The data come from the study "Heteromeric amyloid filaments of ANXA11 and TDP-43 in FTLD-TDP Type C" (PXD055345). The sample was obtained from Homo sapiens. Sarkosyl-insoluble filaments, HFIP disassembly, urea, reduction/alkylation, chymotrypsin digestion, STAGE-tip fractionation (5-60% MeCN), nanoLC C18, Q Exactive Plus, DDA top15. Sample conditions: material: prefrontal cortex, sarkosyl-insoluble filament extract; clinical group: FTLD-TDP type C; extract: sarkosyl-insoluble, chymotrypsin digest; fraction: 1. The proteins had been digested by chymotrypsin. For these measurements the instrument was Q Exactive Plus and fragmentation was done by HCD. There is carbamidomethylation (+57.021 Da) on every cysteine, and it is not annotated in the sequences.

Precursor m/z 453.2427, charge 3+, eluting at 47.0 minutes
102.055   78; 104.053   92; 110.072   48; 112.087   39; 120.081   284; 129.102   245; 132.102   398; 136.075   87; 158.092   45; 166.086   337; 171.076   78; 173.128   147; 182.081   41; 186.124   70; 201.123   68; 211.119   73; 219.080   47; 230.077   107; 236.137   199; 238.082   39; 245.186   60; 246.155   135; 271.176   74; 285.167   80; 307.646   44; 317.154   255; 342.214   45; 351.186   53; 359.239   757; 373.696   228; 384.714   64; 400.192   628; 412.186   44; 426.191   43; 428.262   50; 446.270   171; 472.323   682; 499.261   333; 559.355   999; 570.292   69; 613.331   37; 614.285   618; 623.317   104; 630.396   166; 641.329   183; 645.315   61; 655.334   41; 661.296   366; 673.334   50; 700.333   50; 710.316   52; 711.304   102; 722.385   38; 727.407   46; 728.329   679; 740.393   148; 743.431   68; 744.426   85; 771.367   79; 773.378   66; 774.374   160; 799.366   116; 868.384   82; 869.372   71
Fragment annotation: y5 559.355 | y3 359.239 | y4 472.323 | b6 728.329 | b3 400.192 | b5 614.285 | y1 132.102 | b4 499.261 | y6 630.396 | internal SL-CO 173.128 | b7 799.366 | internal DN 230.077 | b6-NH3 711.304 | y7 744.426 | b8-H2O 868.384 | b2 285.167 | a7 771.367 | y2-NH3 271.176 | b8-NH3 869.372 | internal SL 201.123 | b6-H2O 710.316 | internal SLAR 428.262 | a6 700.333 | y7-NH3 727.407 | y3-NH3 342.214 | b5(2+) 307.646 | imm R-NH3 112.087
Best candidate: RQDVDNASLARL
Match probability: 0.99
Close rivals: none in contention
Modified residues: none; Elemental formula: C55H96N20O20; Explained intensity: 61%; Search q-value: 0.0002; Protein match: Vimentin (VIM, P08670); Location: 207-218; Neutral mass: 1356.706 Da; Residues whose order the peaks leave open: R1-Q2, A10-R11